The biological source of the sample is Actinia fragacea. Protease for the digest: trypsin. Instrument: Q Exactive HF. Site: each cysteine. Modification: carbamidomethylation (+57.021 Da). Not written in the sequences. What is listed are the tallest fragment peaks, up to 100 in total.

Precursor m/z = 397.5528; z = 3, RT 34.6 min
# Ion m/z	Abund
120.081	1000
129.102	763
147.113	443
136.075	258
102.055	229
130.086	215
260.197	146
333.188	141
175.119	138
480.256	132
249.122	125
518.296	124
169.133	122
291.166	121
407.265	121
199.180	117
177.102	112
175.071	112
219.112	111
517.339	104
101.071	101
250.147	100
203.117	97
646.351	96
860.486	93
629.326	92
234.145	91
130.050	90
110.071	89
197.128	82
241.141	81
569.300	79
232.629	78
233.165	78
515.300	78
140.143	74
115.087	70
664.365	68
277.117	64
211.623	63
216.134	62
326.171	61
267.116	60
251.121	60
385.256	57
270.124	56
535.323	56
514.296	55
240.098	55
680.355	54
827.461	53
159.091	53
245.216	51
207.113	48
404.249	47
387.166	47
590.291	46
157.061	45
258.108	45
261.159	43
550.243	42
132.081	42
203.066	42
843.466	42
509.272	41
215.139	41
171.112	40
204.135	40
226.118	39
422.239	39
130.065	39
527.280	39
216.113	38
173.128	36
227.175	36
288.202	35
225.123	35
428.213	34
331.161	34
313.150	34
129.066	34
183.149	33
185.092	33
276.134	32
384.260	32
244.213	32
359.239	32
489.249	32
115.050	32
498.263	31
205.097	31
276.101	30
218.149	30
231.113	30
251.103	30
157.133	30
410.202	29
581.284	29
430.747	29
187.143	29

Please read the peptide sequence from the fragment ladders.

The precursor's neutral mass is 1189.637 Da, given m/z 397.5528 and charge 3+.

y series, C-terminal residue first, counted from water plus a proton (19.018):
y1 147.113: +128.095 = K
y2 260.197: +113.084 = L/I
y3 407.265: +147.068 = F
y4 535.323: +128.058 = Q
y5 664.365: +129.042 = E
y7 860.486: +196.121 = a gap, perhaps P + V
Interval from the last y ion to the full peptide (MH+): 330.16 = a gap, not read here

Starting from a proton (1.007), the b series reads from the N-terminus:
b2 203.066: +202.059 = a gap, perhaps A + M, or D + S
b3 331.161: +128.095 = K
b4 428.213: +97.052 = P
b5 527.280: +99.067 = V

These singly charged ions give only part of the sequence: [202.059]KPVEQFLK. I and L are not distinguished.

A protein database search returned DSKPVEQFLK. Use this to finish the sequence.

202.059 = DS (calculated 202.059)
Total: 1189.634 Da calculated, 1189.637 Da from the precursor.

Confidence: 99%
Peaks accounted for:
101.07 → imm. Q
102.06 → imm. E
120.08 → imm. F
129.10 → y1-18
130.09 → y1-17
147.11 → y1
175.07 → a2
203.07 → b2
204.14 → y3(2+)
260.20 → y2
313.15 → b3-18
326.17 → int PVE
331.16 → b3
407.27 → y3
410.20 → b4-18
428.21 → b4
430.75 → y7(2+)
509.27 → b5-18
518.30 → y4-17
527.28 → b5
535.32 → y4
646.35 → y5-18
664.37 → y5
843.47 → y7-17
860.49 → y7